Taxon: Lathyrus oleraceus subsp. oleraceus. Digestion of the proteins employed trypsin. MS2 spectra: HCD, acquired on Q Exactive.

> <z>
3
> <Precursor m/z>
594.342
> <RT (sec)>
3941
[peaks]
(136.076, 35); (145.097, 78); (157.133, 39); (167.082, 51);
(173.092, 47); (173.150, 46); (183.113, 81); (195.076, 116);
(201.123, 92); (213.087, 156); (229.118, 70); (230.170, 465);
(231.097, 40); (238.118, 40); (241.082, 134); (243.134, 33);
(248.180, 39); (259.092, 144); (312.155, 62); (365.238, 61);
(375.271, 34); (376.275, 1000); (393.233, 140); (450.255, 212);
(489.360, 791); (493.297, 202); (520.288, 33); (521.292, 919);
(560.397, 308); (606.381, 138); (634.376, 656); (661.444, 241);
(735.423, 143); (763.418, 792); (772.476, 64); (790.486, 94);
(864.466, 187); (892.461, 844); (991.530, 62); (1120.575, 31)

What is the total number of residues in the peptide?
Number of residues: 12.

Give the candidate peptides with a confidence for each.
* (tmt)-YGAIEEVETAIK(tmt) (very strong)

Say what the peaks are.
y1	376.275
y2	489.360
y3	560.397
y4	661.444
y5	790.486
b1	393.233
b2	450.255
b3	521.292
b4	634.376
b5	763.418
b6	892.461
b7	991.530
b8	1120.575
y5-H2O	772.476
a1	365.238
a3	493.297
a4	606.381
a5	735.423
a6	864.466
TA-CO internal	145.097
TA internal	173.092
EV-CO internal	201.123
ET-H2O internal	213.087
EV internal	229.118
ET internal	231.097
EE-H2O internal	241.082
IE internal	243.134
EE internal	259.092
imm. Y	136.076
intact tag	230.170

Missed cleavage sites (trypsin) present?
There are none.

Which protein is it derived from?
Chaperone protein ClpB1 (KIW84_041583, A0A9D4XD03, Pisum sativum), residues 504 to 515 (other genes whose proteins hold it: 1).